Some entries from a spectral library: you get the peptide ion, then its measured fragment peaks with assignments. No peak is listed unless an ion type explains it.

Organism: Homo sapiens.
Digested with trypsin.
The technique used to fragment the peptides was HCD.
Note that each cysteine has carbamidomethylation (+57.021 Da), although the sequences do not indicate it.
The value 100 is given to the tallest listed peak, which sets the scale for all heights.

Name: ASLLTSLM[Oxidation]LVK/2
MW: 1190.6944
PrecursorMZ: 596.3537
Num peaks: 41
129.10 3 y1-H2O
130.09 5 y1-NH3
131.08 4 a2
141.07 1 b2-H2O
147.11 10 y1
159.08 8 b2
173.13 8 int SL-CO
199.18 15 int LL-CO
201.12 7 int SL
215.14 4 int LT
227.17 7 int LL
246.18 6 y2
254.15 75 b3-H2O
261.13 3 int LM[Oxidation]
272.16 29 b3
314.21 4 int SLL
328.22 1 int LLT
348.16 3 int SLM[Oxidation]
357.25 6 a4
359.26 7 y3
385.24 4 b4
442.30 3 y4-CH4SO
449.20 2 int TSLM[Oxidation]
451.77 7 y8-H2O^2
461.24 2 int SLM[Oxidation]L
468.28 2 b5-H2O
506.30 8 y4
508.32 10 y9-H2O^2
551.83 1 y10-H2O^2
587.35 4 p-H2O^2
619.38 10 y5
642.42 13 y6-CH4SO
706.41 36 y6
743.46 38 y7-CH4SO
789.45 3 y7-H2O
807.46 100 y7
856.55 18 y8-CH4SO
902.54 8 y8-H2O
920.55 47 y8
969.63 3 y9-CH4SO
1033.63 7 y9
Estimated confidence: confident